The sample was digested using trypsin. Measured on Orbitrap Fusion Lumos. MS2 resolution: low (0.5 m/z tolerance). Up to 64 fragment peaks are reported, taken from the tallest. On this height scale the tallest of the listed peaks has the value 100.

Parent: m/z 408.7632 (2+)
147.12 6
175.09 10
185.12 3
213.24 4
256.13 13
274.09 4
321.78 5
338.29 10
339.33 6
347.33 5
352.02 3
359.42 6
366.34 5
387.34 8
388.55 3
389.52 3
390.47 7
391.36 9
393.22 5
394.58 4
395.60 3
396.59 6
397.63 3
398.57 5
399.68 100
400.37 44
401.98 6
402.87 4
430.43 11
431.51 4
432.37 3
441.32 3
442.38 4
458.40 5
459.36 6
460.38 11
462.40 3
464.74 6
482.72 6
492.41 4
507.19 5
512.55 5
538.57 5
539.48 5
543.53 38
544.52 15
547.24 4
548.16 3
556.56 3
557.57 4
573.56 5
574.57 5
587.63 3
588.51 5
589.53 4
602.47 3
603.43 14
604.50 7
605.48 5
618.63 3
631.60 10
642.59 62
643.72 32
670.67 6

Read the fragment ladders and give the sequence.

The neutral mass calculated from the precursor m/z 408.7632 and charge 2+ is 815.512 Da.

With water plus a proton (19.018) as the starting point, the y ladder from the C-terminus reads:
y? 359.42: +340.40 = residues left unassigned
y? 430.43: +71.01 = A
y? 543.53: +113.10 = L/I
y? 642.59: +99.06 = V
How far from the last y ion to MH+? 173.93 = a gap that could be A + C, or S + S

b ions read from the N-terminal end; the starting point is a proton (1.007):
b2 175.09: +174.08 = a gap that could be A + C, or S + S
b4 387.34: +212.25 = a gap that could be D + P, or L/I + V
b5 458.40: +71.06 = A
Subtract the last b ion from the whole peptide (MH+, less water): 340.11 = residues left unassigned

Partial sequence: [gap 174.08]VLA[gap 340.40]. Each L may be isoleucine.

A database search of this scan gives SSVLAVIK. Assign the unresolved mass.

SS accounts for the 174.08 gap (calc. 174.064).
VIK accounts for the 340.40 gap (calc. 340.247).
Whole peptide: calculated 815.512 Da, measured 815.512.

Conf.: high, 99%
Annotation: y3 = 359.42 | y4 = 430.43 | y5 = 543.53 | y6 = 642.59 | b2 = 175.09 | b4 = 387.34 | b5 = 458.40 | b3-H2O = 256.13 | precursor-H2O²⁺ = 399.68 | y4 13C = 431.51 | y5 13C = 544.52 | y6 13C = 643.72